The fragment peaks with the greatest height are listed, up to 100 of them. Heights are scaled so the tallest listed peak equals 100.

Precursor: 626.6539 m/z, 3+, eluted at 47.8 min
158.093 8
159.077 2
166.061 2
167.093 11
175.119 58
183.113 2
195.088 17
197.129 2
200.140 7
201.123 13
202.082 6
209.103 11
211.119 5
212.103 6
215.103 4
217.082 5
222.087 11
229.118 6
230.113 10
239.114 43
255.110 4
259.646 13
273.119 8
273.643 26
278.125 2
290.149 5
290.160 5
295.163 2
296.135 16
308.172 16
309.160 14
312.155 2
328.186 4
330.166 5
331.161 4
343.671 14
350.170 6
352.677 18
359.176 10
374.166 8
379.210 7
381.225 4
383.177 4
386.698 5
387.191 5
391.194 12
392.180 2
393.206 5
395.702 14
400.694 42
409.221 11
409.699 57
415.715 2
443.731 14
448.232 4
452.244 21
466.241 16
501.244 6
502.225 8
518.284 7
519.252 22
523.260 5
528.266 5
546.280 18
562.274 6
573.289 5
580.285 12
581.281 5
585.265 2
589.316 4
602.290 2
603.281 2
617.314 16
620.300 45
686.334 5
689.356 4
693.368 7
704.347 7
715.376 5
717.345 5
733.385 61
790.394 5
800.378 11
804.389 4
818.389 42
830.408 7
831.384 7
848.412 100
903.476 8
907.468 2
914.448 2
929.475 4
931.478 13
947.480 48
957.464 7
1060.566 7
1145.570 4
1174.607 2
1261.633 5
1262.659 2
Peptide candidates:
- THGIHASNIVDLTQTDR (99%)
Modified residues: none
Formula: C78H128N26O28
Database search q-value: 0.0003
Order not fixed by the main ion series: T1-H2
Interpreted peaks: [(158.093, "y1-NH3"), (159.077, "int AS"), (167.093, "int HG-CO"), (175.119, "y1"), (195.088, "int HG"), (201.123, "int DL-CO"), (202.082, "int SN"), (209.103, "int HA"), (211.119, "a2"), (212.103, "int TQ-H2O"), (215.103, "int VD"), (217.082, "int TD"), (229.118, "int DL"), (230.113, "int TQ"), (239.114, "b2"), (273.119, "y2-NH3"), (273.643, "b5²⁺"), (278.125, "b3-H2O"), (290.149, "y2"), (296.135, "b3"), (308.172, "int HGI"), (309.160, "b6²⁺"), (312.155, "int DLT-H2O"), (328.186, "int IVD"), (330.166, "int DLT"), (331.161, "int TQT"), (343.671, "b7-H2O²⁺"), (352.677, "b7²⁺"), (374.166, "y3-NH3"), (379.210, "int GIHA"), (381.225, "a4"), (391.194, "y3"), (400.694, "b8-H2O²⁺"), (409.221, "b4"), (409.699, "b8²⁺"), (466.241, "b9²⁺"), (501.244, "y4-H2O"), (502.225, "y4-NH3"), (518.284, "a5"), (519.252, "y4"), (528.266, "b5-H2O"), (546.280, "b5"), (573.289, "b11²⁺"), (602.290, "y5-H2O"), (617.314, "b6"), (620.300, "y5"), (686.334, "b7-H2O"), (704.347, "b7"), (715.376, "y6-H2O"), (733.385, "y6"), (790.394, "a8"), (800.378, "b8-H2O"), (818.389, "b8"), (830.408, "y7-H2O"), (831.384, "y7-NH3"), (848.412, "y7"), (903.476, "a9"), (914.448, "b9-NH3"), (929.475, "y8-H2O"), (931.478, "b9"), (947.480, "y8"), (1060.566, "y9"), (1145.570, "b11"), (1174.607, "y10"), (1261.633, "y11")]

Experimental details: The sample was sourced from Equus caballus. Proteolytic enzyme: trypsin. Fragmentation used: HCD.